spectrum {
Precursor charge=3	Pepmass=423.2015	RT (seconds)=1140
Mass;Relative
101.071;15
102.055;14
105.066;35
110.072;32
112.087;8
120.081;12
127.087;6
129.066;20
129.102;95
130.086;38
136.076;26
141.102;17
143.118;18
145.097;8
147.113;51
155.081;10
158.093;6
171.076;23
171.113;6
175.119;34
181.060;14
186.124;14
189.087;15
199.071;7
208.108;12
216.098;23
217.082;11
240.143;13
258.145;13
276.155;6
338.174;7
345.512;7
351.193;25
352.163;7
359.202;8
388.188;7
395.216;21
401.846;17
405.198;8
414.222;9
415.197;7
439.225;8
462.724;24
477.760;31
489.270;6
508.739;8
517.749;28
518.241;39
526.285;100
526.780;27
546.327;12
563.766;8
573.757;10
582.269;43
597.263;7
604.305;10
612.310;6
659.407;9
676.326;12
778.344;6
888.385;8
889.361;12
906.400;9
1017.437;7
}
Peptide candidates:
#1 SQQAEREYEK, probability 0.99
Modifications: none
Precursor error: -1.1 ppm
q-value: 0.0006
Fragment annotation:
| m/z | ion |
|---|---|
| 129.102 | y1-H2O |
| 147.113 | y1 |
| 582.269 | y9-NH3++ |
| 518.241 | y8-NH3++ |
| 130.086 | y1-NH3 |
| 517.749 | y8-H2O++ |
| 136.076 | imm(Y) |
| 462.724 | y7++ |
| 216.098 | b2 |
| 101.071 | imm(Q) |
| 102.055 | imm(E) |
| 258.145 | y2-H2O |
| 112.087 | imm(R-NH3) |
| 415.197 | b4 |
| 199.071 | b2-NH3 |
| 276.155 | y2 |

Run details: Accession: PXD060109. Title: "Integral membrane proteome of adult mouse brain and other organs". Source organism: Mus musculus. Digestion was done with trypsin.